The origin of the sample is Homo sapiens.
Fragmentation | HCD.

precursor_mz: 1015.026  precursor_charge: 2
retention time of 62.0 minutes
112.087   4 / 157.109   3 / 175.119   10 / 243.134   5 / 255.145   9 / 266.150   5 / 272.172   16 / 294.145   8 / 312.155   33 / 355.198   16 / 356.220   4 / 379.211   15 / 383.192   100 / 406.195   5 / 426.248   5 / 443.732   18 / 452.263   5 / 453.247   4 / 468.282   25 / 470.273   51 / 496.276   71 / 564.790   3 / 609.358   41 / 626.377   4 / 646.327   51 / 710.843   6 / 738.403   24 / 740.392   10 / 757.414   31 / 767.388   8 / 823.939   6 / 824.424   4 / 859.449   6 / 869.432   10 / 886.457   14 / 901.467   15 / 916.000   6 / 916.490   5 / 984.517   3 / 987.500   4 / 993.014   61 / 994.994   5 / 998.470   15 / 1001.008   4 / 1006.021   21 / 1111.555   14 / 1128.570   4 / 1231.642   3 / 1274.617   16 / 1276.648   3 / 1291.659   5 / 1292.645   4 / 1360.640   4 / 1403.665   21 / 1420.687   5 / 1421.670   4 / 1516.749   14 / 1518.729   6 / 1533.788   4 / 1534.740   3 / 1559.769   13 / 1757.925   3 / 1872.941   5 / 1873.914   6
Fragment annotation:
y_1 +R: 175.119
y_2 +P: 272.172
y_4 +PT: 470.273
y_5 +R: 626.377
y_6 +M: 757.414
y_7 +E: 886.457
y_9 2+ +LE: 564.790
y_10 2+ +Y: 646.327
y_11 +E: 1420.687
y_11 2+: 710.843
y_12 2+ +I: 767.388
y_13 2+ +I: 823.939
y_14 2+ +A: 859.449
y_15 2+ +L: 916.000
b_3 +[Gln->pyro-Glu]-QSL: 312.155
b_4 +A: 383.192
b_5 +I: 496.276
b_6 +I: 609.358
b_7 +E: 738.403
b_8 +Y: 901.467
b_12: 1403.665
b_13 +R: 1559.769
y_1-H2O: 157.109
y_2-NH3: 255.145
y_4-H2O: 452.263
y_4-NH3: 453.247
y_6-NH3: 740.392
y_7-NH3: 869.432
y_8-NH3: 998.470
y_9-NH3: 1111.555
y_10-NH3: 1274.617
y_12-NH3: 1516.749
b_3-H2O: 294.145
a_4: 355.198
a_5: 468.282
precursor-H2O 2+: 1006.021
internal IE: 243.134
internal IIE: 356.220
internal IEY: 406.195
immonium R-NH3: 112.087
Candidate peptides:
* [Gln->pyro-Glu]-QSLAIIEYLEEMRPTPR (secure, 99%)
Modifications: cyclisation to pyroglutamate on the N-terminus; Chemical formula: C90H145N23O28S; Precursor neutral mass: 2028.037 Da